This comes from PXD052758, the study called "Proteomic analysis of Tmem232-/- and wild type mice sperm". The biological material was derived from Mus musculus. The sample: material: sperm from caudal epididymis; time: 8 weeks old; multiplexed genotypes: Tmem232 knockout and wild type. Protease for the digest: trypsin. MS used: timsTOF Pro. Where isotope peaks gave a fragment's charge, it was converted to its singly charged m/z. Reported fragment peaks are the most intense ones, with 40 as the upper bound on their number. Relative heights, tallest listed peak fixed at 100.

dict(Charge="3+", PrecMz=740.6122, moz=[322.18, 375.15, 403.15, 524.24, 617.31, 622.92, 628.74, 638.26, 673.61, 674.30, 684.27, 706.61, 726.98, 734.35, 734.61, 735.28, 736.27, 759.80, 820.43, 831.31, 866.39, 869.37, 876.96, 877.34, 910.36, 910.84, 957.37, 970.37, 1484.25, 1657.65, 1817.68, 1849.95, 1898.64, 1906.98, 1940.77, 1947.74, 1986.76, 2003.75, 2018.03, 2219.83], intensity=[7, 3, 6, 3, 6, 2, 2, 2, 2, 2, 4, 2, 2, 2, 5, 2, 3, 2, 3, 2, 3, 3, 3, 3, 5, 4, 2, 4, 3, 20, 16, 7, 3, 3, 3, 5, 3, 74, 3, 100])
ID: SEGEC(cam)GSSHLETDM(ox)C(cam)SDFR (probable)
Monoisotopic mass: 2218.8201 Da
Bonds covered: 7 of 18
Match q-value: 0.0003
Source protein: Serine peptidase inhibitor, Kazal type 5 (Spink5, Q148R4)
Species: Mus musculus
Neutral mass: 2218.815 Da
Order not shown by the fragments: S1-E2, G3-E4, G6-D13, S16-D17, F18-R19
Fragment ions: 2219.83 parent; 2003.75 y17; 1657.65 y14; 1817.68 y15; 322.18 y2; 403.15 b4; 734.61 parent-H2O^3; 684.27 y5; 524.24 y4; 375.15 a4; 1898.64 b17; 831.31 y6; 628.74 b12-H2O^2